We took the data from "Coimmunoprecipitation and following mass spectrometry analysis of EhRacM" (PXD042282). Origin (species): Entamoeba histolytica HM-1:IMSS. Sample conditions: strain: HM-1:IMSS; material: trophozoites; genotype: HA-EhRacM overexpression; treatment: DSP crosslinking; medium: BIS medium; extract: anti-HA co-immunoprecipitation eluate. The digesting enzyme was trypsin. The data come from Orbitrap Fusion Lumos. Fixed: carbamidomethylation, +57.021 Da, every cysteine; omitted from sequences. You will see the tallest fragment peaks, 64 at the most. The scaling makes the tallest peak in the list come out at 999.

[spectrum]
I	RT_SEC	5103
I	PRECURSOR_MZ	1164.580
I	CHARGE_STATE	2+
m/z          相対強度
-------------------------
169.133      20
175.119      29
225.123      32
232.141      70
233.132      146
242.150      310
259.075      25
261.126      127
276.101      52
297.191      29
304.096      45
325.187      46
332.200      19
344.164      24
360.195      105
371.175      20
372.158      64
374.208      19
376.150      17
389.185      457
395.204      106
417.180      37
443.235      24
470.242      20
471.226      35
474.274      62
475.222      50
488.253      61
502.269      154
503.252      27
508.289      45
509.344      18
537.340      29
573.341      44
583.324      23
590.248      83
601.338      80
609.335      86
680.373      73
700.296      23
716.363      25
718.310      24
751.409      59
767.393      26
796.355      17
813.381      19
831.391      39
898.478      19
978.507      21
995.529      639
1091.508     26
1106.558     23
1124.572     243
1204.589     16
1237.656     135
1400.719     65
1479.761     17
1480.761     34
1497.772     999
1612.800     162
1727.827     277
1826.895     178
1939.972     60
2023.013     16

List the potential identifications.
LQM(+15.99)IVDDPYLEPFAATIYGR
Confidence: 99%

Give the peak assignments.
- 175.119: y1
- 225.123: b2-NH3
- 232.141: y2
- 233.132: int M(+15.99)I-CO
- 242.150: b2
- 261.126: int M(+15.99)I
- 276.101: int QM(+15.99)
- 325.187: b3-CH4SO
- 360.195: int M(+15.99)IV
- 371.175: b3-H2O
- 372.158: b3-NH3
- 374.208: int PYL
- 376.150: int DPY
- 389.185: b3
- 395.204: y3
- 474.274: a4
- 475.222: int M(+15.99)IVD
- 488.253: int QM(+15.99)IV
- 502.269: b4
- 503.252: int PYLE
- 508.289: y4
- 537.340: b5-CH4SO
- 573.341: a5
- 583.324: b5-H2O
- 601.338: b5
- 609.335: y5
- 680.373: y6
- 716.363: b6
- 751.409: y7
- 767.393: b7-CH4SO
- 813.381: b7-H2O
- 831.391: b7
- 898.478: y8
- 978.507: y9-NH3
- 995.529: y9
- 1091.508: b9
- 1106.558: y10-H2O
- 1124.572: y10
- 1204.589: b10
- 1237.656: y11
- 1400.719: y12
- 1479.761: y13-H2O
- 1497.772: y13
- 1612.800: y14
- 1727.827: y15
- 1826.895: y16
- 1939.972: y17
- 2023.013: y18-CH4SO

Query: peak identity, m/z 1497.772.
m/z 1497.772 = y13; the last 13 residues (PYLEPFAATIYGR), charge 1+.

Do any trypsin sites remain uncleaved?
The peptide contains none.

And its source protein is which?
1,4-alpha-glucan branching enzyme (EHI_106090, C4M384), residues 5 to 24 (not unique: other genes encoding it, 1).

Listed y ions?
y1, y2, y3, y4, y5, y6, y7, y8, y9, y10, y11, y12, y13, y14, y15, y16 and y17.